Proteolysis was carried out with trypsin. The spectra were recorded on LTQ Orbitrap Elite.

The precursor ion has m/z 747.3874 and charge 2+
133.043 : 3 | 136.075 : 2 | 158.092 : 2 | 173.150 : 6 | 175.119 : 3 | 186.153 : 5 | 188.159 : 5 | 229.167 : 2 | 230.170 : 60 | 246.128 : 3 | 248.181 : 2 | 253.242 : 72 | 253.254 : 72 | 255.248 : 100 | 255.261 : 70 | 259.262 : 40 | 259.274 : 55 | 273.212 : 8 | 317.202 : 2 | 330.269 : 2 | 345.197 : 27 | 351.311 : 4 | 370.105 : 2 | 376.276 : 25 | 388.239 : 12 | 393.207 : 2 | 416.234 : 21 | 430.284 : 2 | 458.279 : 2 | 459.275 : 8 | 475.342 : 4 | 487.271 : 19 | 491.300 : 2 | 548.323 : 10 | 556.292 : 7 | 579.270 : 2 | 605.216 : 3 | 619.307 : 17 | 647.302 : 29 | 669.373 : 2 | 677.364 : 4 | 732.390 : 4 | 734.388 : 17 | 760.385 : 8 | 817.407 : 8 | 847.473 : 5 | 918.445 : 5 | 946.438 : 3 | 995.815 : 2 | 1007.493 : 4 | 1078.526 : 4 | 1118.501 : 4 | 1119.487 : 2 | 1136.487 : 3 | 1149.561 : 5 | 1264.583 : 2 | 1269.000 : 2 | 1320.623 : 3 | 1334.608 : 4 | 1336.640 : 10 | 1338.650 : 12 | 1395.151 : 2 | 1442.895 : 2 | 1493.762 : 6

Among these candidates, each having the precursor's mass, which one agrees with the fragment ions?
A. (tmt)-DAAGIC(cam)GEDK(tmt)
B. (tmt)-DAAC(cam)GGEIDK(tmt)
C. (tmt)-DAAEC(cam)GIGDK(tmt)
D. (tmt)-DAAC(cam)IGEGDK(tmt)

Best fit: D

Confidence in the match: 0.99
Marked peaks: {"133.043": "immonium C(cam)", "230.170": "cleaved tag", "317.202": "a1", "345.197": "b1", "376.276": "y1", "388.239": "a2", "416.234": "b2", "459.275": "a3", "487.271": "b3", "491.300": "y2", "548.323": "y3", "619.307": "a4", "647.302": "b4", "677.364": "y4", "732.390": "a5", "734.388": "y5", "760.385": "b5", "817.407": "b6", "847.473": "y6", "946.438": "b7", "1007.493": "y7", "1078.526": "y8", "1118.501": "b9", "1493.762": "prec"}